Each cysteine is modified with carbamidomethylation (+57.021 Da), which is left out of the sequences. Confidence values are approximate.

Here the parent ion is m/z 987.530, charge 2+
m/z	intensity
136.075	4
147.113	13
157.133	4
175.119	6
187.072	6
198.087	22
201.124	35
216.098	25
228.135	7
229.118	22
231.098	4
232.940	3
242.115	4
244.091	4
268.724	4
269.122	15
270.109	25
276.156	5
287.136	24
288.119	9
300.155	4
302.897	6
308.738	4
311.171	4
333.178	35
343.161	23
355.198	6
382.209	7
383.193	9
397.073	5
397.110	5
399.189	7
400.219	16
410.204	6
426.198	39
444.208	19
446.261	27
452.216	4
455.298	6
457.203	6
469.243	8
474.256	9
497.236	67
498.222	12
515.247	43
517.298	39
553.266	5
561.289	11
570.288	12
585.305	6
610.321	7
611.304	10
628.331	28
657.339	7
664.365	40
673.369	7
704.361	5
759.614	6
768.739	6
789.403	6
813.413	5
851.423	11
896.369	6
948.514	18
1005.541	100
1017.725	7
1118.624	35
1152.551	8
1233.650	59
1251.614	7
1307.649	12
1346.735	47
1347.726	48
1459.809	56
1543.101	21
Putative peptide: DINTAIIDLGGNIFALGEK
Confidence in the match: 99%
PTMs: none
Theoretical neutral mass: 1973.0470 Da
Matched intensity: 72%
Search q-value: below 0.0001
Source protein: FAD:protein FMN transferase (apbE, A0A0B7GS75)
Neutral mass: 1973.045 Da
Identified fragments: 147.113 = y1 | 187.072 = int(GE) | 198.087 = int(NT-H2O) | 201.124 = a2 | 216.098 = int(NT) | 228.135 = int(IN) | 229.118 = b2 | 269.122 = int(NTA-H2O) | 276.156 = y2 | 287.136 = int(NTA) | 300.155 = int(LGE) | 333.178 = y3 | 343.161 = b3 | 400.219 = int(INTA) | 426.198 = b4-H2O | 444.208 = b4 | 446.261 = y4 | 497.236 = b5-H2O | 498.222 = b5-NH3 | 515.247 = b5 | 517.298 = y5 | 610.321 = b6-H2O | 611.304 = b6-NH3 | 628.331 = b6 | 664.365 = y6 | 948.514 = y9 | 1005.541 = y10 | 1118.624 = y11 | 1233.650 = y12 | 1346.735 = y13 | 1459.809 = y14

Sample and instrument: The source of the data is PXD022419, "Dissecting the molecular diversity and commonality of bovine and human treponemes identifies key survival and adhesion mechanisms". Conditions of this sample: organism: Treponema phagedenis; material: cell pellet. The peptides result from digestion with trypsin. These spectra were measured on Q Exactive.